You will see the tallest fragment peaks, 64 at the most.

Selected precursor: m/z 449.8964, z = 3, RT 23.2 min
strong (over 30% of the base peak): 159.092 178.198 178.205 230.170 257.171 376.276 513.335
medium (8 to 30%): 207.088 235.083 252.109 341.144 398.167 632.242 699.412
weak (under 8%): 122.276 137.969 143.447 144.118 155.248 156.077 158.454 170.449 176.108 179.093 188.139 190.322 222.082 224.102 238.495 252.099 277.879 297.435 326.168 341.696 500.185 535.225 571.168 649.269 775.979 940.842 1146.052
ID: HNGPENWHK(tmt)
Probability correct: 99%
Other candidates: n/a
Modifications: a TMT 6/10/11-plex tag on K9
Formula: C57[13C]4H87N18[15N]O16
Error: -0.7 ppm
Intensity explained: 63%
Backbone bonds with an ion: 5 of 8
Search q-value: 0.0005
Precursor neutral mass: 1346.667 Da
Matched peaks:
* 376.276 = y1 +K(tmt)
* 513.335 = y2 +H
* 257.171 = y2(2+)
* 699.412 = y3 +W
* 252.109 = b2 +HN
* 535.225 = b5 +GPE
* 649.269 = b6 +N
* 341.696 = y3-NH3(2+)
* 235.083 = b2-NH3
* 632.242 = b6-NH3
* 341.144 = int. PEN
* 398.167 = int. NGPE
* 159.092 = Imm-W
* 230.170 = cleaved tag

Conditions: organism=Mus musculus. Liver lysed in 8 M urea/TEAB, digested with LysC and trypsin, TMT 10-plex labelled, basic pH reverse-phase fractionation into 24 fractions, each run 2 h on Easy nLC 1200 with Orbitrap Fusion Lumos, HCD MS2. enzyme=trypsin. The instrument in this experiment was Orbitrap Fusion Lumos; ions were fragmented by HCD.